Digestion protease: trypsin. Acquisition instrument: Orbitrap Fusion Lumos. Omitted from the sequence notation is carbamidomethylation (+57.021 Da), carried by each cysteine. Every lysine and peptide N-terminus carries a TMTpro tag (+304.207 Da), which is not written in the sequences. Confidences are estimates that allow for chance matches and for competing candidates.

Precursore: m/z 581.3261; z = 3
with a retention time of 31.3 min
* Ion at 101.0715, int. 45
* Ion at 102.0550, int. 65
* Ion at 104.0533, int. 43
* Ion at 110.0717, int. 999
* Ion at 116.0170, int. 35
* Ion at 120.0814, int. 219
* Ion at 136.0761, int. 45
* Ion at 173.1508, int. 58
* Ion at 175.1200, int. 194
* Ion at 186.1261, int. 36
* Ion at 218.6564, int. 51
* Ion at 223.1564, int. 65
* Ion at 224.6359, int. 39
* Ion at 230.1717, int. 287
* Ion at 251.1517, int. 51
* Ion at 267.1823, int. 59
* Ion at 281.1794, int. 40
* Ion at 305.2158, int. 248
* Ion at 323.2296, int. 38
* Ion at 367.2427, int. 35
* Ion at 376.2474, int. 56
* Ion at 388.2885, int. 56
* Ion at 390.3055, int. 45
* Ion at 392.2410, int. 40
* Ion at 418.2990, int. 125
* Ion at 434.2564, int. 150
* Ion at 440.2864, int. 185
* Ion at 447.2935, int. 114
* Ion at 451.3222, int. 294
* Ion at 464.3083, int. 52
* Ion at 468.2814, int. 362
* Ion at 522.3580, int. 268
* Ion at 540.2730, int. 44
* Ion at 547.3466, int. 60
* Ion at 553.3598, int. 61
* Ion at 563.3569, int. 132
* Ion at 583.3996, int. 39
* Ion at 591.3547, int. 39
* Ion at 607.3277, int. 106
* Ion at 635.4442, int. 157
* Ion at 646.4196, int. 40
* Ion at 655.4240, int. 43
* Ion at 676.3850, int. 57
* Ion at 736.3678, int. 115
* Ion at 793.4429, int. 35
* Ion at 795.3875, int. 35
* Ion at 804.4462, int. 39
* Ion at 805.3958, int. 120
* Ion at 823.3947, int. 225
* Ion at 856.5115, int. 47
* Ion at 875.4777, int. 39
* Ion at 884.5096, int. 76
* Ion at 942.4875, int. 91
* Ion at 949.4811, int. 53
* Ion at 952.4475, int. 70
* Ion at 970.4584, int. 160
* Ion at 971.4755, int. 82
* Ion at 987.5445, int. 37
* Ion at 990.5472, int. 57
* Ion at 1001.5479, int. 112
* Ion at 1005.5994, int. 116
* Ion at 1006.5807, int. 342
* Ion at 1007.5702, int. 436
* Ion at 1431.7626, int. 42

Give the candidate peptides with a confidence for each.
AACESFHLAK
Confidence: 0.99

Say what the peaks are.
102.0550: immonium E, 110.0717: immonium H, 120.0814: immonium F, 223.1564: int HL-CO, 251.1517: int HL, 305.2158: intact tag, 376.2474: b1, 447.2935: b2, 451.3222: y1, 522.3580: y2, 607.3277: b3, 635.4442: y3, 736.3678: b4, 805.3958: b5-H2O, 823.3947: b5, 952.4475: b6-H2O, 970.4584: b6, 1006.5807: y6

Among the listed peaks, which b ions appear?
b1, b2, b3, b4, b5 and b6.

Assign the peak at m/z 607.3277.
m/z: 607.3277 | Ion: b3 | Description: the first 3 residues (AAC), charge 1+

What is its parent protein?
Elongator complex protein 3 (Elp3, Q9CZX0), residues 266 to 275.

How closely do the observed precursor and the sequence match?
The expected m/z is 581.3232, making the error +5.0 ppm.